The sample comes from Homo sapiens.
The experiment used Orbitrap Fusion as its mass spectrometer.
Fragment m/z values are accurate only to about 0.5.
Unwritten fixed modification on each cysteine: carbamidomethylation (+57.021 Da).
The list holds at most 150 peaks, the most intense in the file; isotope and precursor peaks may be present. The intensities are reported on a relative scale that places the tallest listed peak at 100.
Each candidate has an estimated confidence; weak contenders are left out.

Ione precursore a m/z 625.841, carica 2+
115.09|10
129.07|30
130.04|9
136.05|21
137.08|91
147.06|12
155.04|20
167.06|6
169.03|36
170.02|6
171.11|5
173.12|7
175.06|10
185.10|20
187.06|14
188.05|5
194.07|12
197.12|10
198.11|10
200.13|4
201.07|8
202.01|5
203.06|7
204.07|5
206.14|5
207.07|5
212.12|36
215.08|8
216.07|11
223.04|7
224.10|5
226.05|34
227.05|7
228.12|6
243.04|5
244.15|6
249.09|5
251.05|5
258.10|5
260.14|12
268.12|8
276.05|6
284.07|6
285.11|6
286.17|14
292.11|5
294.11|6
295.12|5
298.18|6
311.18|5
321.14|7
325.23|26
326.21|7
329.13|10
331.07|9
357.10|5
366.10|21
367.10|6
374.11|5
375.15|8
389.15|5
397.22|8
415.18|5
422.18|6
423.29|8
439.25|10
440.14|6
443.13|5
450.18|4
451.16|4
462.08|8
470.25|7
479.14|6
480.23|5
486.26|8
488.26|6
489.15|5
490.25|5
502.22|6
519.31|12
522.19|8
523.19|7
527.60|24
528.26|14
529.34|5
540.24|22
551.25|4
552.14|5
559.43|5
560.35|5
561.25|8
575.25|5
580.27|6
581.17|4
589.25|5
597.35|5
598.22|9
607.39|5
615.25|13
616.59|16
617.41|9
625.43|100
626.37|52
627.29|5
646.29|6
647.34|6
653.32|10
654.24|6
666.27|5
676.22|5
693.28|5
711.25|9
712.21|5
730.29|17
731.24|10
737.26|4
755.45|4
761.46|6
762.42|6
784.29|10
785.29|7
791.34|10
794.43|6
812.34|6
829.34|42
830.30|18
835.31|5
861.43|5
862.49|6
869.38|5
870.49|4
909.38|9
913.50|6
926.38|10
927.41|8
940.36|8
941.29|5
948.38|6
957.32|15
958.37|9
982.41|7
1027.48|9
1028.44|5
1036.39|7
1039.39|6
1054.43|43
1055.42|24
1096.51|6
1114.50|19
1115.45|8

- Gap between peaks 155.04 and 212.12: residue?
  Gap: 57.08 | Match: glycine (G) | Residue mass: 57.02

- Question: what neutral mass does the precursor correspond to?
  The neutral mass is 1249.667 Da, from (m/z − 1.00728) × 2.

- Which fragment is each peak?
  155.04 = y1, 212.12 = y2, 325.23 = y3, 439.25 = y4, 540.24 = y5, 653.32 = y6, 784.29 = y7, 913.50 = y8, 1027.48 = y9, 1114.50 = y10, 598.22 = b5, 711.25 = b6, 812.34 = b7, 926.38 = b8, 1039.39 = b9, 137.08 = y1-H2O, 194.07 = y2-H2O, 422.18 = y4-NH3, 206.14 = b2-H2O, 207.07 = b2-NH3, 321.14 = b3-NH3, 450.18 = b4-NH3, 580.27 = b5-H2O, 693.28 = b6-H2O, 794.43 = b7-H2O, 909.38 = b8-NH3, 712.21 = b6 13C, 1028.44 = y9 13C, 1115.45 = y10 13C

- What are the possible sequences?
  K[+8.0142]SNEMITNLGK[+8.0142]
Estimated probability: 99%
Also possible: nothing close

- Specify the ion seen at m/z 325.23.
  The identity of the m/z 325.23 peak is y3: the last 3 residues (LGK), charge 1+.

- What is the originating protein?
  tRNA (guanine(27)-N(2))-dimethyltransferase (TRMT1L, Q7Z2T5), residues 611 to 621.

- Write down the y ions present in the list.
  y1, y2, y3, y4, y5, y6, y7, y8, y9 and y10.